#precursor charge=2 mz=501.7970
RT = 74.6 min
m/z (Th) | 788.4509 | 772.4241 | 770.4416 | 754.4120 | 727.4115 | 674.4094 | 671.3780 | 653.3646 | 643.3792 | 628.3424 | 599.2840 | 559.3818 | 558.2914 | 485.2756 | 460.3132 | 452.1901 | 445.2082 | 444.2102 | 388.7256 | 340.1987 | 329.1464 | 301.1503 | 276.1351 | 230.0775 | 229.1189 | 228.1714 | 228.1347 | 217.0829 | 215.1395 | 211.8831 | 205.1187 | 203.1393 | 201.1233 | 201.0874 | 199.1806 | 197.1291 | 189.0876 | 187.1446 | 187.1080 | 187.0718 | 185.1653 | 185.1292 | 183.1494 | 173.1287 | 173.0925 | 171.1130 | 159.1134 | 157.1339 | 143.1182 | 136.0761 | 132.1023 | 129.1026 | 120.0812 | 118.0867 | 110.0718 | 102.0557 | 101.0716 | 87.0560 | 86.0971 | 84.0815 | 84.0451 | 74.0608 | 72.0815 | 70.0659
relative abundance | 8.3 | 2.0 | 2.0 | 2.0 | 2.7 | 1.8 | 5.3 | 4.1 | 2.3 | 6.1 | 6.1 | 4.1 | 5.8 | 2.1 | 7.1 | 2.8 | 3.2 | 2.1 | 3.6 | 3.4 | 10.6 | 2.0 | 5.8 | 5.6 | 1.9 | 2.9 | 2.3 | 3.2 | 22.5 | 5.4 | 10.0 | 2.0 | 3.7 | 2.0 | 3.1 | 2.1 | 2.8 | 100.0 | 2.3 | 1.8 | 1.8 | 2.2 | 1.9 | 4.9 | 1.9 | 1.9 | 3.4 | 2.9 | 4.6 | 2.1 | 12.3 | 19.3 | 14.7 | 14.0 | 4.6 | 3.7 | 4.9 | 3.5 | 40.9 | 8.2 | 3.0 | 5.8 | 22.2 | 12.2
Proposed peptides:
1. TLNDVKTLV, 0.99
Molecular formula: C44H79N11O15 | Mass error: +3.7 ppm | Matched intensity: 60% | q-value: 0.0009 | Protein match: Calcium uniporter protein, mitochondrial (MCU, Q8NE86) | Location: 175-183 | Taxon: Homo sapiens
Peak identities: [(187.1446, "a2"), (86.0971, "imm L/I"), (215.1395, "b2"), (72.0815, "imm V"), (118.0867, "y1"), (329.1464, "NDV internal"), (788.4509, "y7"), (84.0815, "imm K-NH3"), (460.3132, "y4"), (74.0608, "a1"), (230.0775, "ND internal"), (671.3780, "b6"), (559.3818, "y5"), (653.3646, "b6-H2O"), (87.0560, "imm N"), (228.1714, "VK internal"), (643.3792, "a6"), (228.1347, "LN internal"), (197.1291, "b2-H2O"), (444.2102, "b4"), (754.4120, "b7-H2O"), (770.4416, "y7-H2O"), (772.4241, "b7"), (674.4094, "y6")]

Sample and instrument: Sample species: Homo sapiens. Sample conditions: strain: HAP1; material: cultured cells; extract: HLA class I immunopeptides (W6/32 immunoprecipitation). Take into account that no protease digestion was applied to these peptides. These are HCD spectra acquired on Q Exactive HF.